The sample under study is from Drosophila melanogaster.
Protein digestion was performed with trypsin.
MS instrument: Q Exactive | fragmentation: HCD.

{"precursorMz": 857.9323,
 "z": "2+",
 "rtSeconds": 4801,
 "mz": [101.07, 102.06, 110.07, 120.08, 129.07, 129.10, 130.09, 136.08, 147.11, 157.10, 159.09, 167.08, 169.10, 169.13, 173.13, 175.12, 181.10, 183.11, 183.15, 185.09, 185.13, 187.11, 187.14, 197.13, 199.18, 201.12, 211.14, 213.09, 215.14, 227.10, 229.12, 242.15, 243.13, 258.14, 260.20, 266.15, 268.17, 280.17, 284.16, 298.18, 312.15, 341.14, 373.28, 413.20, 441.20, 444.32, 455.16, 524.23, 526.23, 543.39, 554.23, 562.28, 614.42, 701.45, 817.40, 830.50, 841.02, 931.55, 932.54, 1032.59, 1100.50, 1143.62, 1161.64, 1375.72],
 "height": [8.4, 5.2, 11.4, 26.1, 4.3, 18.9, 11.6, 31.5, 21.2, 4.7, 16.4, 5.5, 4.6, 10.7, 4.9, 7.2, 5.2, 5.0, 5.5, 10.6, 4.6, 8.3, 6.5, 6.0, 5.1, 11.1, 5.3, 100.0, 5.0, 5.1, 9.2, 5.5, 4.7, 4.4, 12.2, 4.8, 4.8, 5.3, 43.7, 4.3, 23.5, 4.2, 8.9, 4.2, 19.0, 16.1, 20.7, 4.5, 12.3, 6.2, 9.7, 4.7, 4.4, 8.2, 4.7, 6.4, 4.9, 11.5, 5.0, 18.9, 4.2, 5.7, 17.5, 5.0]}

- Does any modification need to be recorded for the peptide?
  Yes. The peptide carries the following: cyclisation to pyroglutamate on the N-terminus.

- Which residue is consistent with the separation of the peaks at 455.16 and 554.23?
  The step is 99.07; valine (V) has residue mass 99.07 and matches it.

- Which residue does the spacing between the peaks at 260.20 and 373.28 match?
  The spacing of 113.08 matches leucine or isoleucine (L/I), whose residue mass is 113.08.

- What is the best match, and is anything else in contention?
  (pyro)-QMPDVETTESAVALIK (0.99)

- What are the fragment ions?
  147.11 (y1 +K); 260.20 (y2 +I); 373.28 (y3 +L); 444.32 (y4 +A); 543.39 (y5 +V); 614.42 (y6 +A); 701.45 (y7 +S); 830.50 (y8 +E); 931.55 (y9 +T); 1032.59 (y10 +T); 1161.64 (y11 +E); 1375.72 (y13 +DV); 455.16 (b4); 554.23 (b5 +V); 129.10 (y1-H2O); 130.09 (y1-NH3); 1143.62 (y11-H2O); 526.23 (a5); 242.15 (AVA internal); 258.14 (SAV internal); 312.15 (PDV internal); 441.20 (PDVE internal); 101.07 (imm(Q)); 102.06 (imm(E))